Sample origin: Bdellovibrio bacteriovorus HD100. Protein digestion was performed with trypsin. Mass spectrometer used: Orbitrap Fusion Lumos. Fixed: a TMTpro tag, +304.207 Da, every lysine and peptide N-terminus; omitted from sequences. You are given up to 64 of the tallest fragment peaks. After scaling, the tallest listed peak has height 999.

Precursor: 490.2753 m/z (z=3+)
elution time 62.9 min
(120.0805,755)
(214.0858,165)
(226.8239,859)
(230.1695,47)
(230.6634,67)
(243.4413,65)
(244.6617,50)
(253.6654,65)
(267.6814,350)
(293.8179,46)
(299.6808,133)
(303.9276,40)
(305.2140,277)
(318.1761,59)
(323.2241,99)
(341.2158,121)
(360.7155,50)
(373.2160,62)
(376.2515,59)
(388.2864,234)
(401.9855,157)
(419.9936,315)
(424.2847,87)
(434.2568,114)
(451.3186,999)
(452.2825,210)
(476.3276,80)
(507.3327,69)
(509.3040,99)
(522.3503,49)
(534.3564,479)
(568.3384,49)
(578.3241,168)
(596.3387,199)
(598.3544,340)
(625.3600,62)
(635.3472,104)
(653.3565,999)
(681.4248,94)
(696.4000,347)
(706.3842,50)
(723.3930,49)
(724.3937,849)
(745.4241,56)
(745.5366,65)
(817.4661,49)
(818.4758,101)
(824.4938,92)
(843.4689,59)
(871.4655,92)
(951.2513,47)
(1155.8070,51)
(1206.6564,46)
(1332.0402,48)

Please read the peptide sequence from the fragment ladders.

Precursor at m/z 490.2753 and 3+, hence neutral mass 1467.804 Da.

y ions in order from the C-terminus, measured from water plus a proton (19.018):
y1 451.3186: +432.3008 = K(+304.21)
y2 598.3544: +147.0358 = M(+15.99)
y3 745.4241: +147.0697 = F
Going from the last y ion to the whole peptide (MH+): 723.39 = a gap that this step does not resolve

With a proton (1.007) as the starting point, the b ladder from the N-terminus reads:
b1 452.2825: +451.2752 = F with the terminal +304.21
b2 509.3040: +57.0215 = G
b3 596.3387: +87.0347 = S
b4 653.3565: +57.0178 = G
b5 724.3937: +71.0372 = A
b6 871.4655: +147.0718 = F
Interval from the last b ion to the full peptide (MH+ less H2O): 579.34 = a mass that would fit K(+304.21) + M(+15.99)

It matches FGSGAFM(ox)K, which is 1467.804 Da by calculation.

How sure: 99%
Assigned peaks:
451.32  y1
653.36  b4
724.39  b5
120.08  imm(F)
534.36  y2-CH4SO
267.68  y2-CH4SO 2+
696.40  a5
598.35  y2
305.21  whole tag
452.28  b1
596.34  b3
578.32  b3-H2O
299.68  y2 2+
341.22  y3-CH4SO 2+
635.35  b4-H2O
509.30  b2
681.42  y3-CH4SO
871.47  b6
424.28  a1
625.36  a4
373.22  y3 2+
843.47  a6
745.42  y3
706.38  b5-H2O
568.34  a3